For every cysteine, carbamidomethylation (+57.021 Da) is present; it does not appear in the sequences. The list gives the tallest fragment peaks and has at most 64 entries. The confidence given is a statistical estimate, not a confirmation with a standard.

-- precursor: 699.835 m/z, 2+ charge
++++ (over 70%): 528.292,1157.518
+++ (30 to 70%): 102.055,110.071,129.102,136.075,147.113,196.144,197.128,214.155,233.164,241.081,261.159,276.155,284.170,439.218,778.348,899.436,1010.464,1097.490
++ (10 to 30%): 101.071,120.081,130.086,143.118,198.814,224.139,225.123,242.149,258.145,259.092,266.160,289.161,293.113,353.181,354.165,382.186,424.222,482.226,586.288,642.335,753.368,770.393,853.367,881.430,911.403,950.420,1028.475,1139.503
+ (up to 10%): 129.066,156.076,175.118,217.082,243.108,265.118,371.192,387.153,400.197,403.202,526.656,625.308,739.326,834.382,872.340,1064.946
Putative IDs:
* QLEEEQNPFHK - 99%
Modified residues: none
Explained intensity: 64%
Bonds covered: 8 of 10
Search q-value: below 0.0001
Protein match: MEG-4 (10.3) family (C4QKE8)
Organism: Schistosoma mansoni
Measured neutral mass: 1397.655 Da
Order not fixed by the main ion series: Q1-L2, P8-F9
Fragment assignments: [(101.071, "a1"), (102.055, "immonium E"), (110.071, "immonium H"), (120.081, "immonium F"), (129.102, "y1-18"), (130.086, "y1-17"), (147.113, "y1"), (214.155, "a2"), (224.139, "b2-18"), (225.123, "b2-17"), (241.081, "internal EE-18"), (242.149, "b2"), (243.108, "internal QN"), (259.092, "internal EE"), (266.160, "y2-18"), (284.170, "y2"), (353.181, "b3-18"), (354.165, "b3-17"), (371.192, "b3"), (382.186, "internal PFH"), (387.153, "internal EEQ"), (482.226, "b4-18"), (528.292, "y4"), (625.308, "y5-17"), (642.335, "y5"), (739.326, "b6-18"), (753.368, "y6-17"), (770.393, "y6"), (853.367, "b7-18"), (881.430, "y7-18"), (899.436, "y7"), (950.420, "b8-18"), (1010.464, "y8-18"), (1028.475, "y8"), (1097.490, "b9-18"), (1139.503, "y9-18"), (1157.518, "y9")]

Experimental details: Derived from Schistosoma mansoni. Protease for the digest: trypsin. Note that the instrument was Q Exactive HF.